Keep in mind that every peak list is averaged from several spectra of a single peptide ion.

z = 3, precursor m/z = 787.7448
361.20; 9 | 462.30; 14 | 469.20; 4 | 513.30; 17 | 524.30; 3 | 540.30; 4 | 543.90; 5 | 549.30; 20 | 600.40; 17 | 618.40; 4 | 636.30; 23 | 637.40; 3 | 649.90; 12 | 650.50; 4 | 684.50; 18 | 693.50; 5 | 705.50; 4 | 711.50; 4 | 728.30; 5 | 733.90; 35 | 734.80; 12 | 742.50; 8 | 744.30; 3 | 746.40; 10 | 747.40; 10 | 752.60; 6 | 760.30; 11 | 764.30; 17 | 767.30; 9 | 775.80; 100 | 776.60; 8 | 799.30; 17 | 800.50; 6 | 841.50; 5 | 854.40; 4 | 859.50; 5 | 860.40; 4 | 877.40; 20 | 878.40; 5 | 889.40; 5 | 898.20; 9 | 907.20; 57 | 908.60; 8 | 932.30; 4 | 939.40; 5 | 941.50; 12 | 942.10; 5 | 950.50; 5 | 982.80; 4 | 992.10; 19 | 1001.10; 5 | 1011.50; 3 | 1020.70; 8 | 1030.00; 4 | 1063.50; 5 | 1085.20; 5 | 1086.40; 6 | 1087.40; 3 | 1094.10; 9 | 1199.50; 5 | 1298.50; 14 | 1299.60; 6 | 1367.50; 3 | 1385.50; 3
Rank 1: NPWAAGTQLFLVSVLQSSTGER
How sure: near certain
Alternatives: none
Modified residues: none
Share of listed intensity explained: 57%
Backbone bonds with an ion: 14 of 21
From protein: Dolichyl-diphosphooligosaccharide--protein glycosyltransferase subunit wbp1 (wbp1, O59866)
Protein's organism: Schizosaccharomyces pombe
What each peak is:
361.20; 9 = y3 | 462.30; 14 = y4 | 469.20; 4 = b4 | 513.30; 17 = ? | 524.30; 3 = ? | 540.30; 4 = b5 | 543.90; 5 = ? | 549.30; 20 = y5 | 600.40; 17 = b11++ | 618.40; 4 = ? | 636.30; 23 = y6 | 637.40; 3 = y6 iso1 | 649.90; 12 = b12++ | 650.50; 4 = ? | 684.50; 18 = b13-H2O++ | 693.50; 5 = b13++ | 705.50; 4 = ? | 711.50; 4 = ? | 728.30; 5 = ? | 733.90; 35 = b14-H2O++ | 734.80; 12 = ? | 742.50; 8 = ? | 744.30; 3 = ? | 746.40; 10 = y7-H2O | 747.40; 10 = ? | 752.60; 6 = ? | 760.30; 11 = ? | 764.30; 17 = y7 | 767.30; 9 = ? | 775.80; 100 = ? | 776.60; 8 = ? | 799.30; 17 = b15++ | 800.50; 6 = ? | 841.50; 5 = ? | 854.40; 4 = ? | 859.50; 5 = y8-H2O | 860.40; 4 = ? | 877.40; 20 = y8 | 878.40; 5 = y8 iso1 | 889.40; 5 = ? | 898.20; 9 = b17-H2O++ | 907.20; 57 = b17++ | 908.60; 8 = ? | 932.30; 4 = ? | 939.40; 5 = b9 | 941.50; 12 = b18-H2O++ | 942.10; 5 = ? | 950.50; 5 = b18++ | 982.80; 4 = ? | 992.10; 19 = b19-H2O++ | 1001.10; 5 = b19++ | 1011.50; 3 = ? | 1020.70; 8 = b20-H2O++ | 1030.00; 4 = ? | 1063.50; 5 = y10 | 1085.20; 5 = b21-H2O++ | 1086.40; 6 = b10 | 1087.40; 3 = b10 iso1 | 1094.10; 9 = b21++ | 1199.50; 5 = b11 | 1298.50; 14 = ? | 1299.60; 6 = ? | 1367.50; 3 = ? | 1385.50; 3 = ?

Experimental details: Sample source (organism): Schizosaccharomyces pombe. Fragmentation technique: CID. Fragment m/z values are accurate only to about 0.5.